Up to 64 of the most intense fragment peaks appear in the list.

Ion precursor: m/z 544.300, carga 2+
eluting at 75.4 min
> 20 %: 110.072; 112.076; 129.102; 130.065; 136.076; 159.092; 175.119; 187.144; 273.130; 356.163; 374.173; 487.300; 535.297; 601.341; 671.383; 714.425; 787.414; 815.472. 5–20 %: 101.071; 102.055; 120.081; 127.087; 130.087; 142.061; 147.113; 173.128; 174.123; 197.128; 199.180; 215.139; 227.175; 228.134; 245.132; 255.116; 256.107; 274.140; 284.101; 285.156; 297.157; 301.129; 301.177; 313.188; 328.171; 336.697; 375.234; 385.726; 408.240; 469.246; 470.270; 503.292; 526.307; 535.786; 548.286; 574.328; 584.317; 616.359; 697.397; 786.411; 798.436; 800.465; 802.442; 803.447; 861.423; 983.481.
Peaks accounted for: y(1) +R at 175.119; y(4) +PSK at 487.300; y(5) +N at 601.341; y(5)^2+ at 301.177; y(6) +I at 714.425; y(7) +T at 815.472; y(7)^2+ at 408.240; b(2) +[+27.9949]-ML at 273.130; b(3) +T at 374.173; y(4)-NH3 at 470.270; y(5)-NH3 at 584.317; y(6)-NH3 at 697.397; b(2)-H2O at 255.116; b(3)-H2O at 356.163; b(4)-H2O at 469.246; a(2) at 245.132; parent-H2O^2+ at 535.297; parent-NH3^2+ at 535.786; int(LT-CO) at 187.144; int(LT-H2O) at 197.128; int(LT) at 215.139; int(IN) at 228.134; int(PSK) at 313.188
Best hit: [+27.9949]-MLTINPSKR
Chance of being right: 85%
Modified residues: formylation on the N-terminus; Chemical formula: C46H82N14O14S; Calculated monoisotopic mass: 1086.5856 Da; Intensity explained: 52%; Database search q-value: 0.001; Protein: Calcium/calmodulin-dependent protein kinase type II subunit alpha (Camk2a, P11798); Protein positions: 251-259; Neutral mass: 1086.585 Da; Order taken from the database: M1-L2, P6-K8

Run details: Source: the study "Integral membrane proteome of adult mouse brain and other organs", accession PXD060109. Biological source: Mus musculus. Sample conditions: genotype: wild type; material: forebrain; extract: integral membrane fraction (carbonate-extracted); time: adult. Protein cleavage by trypsin.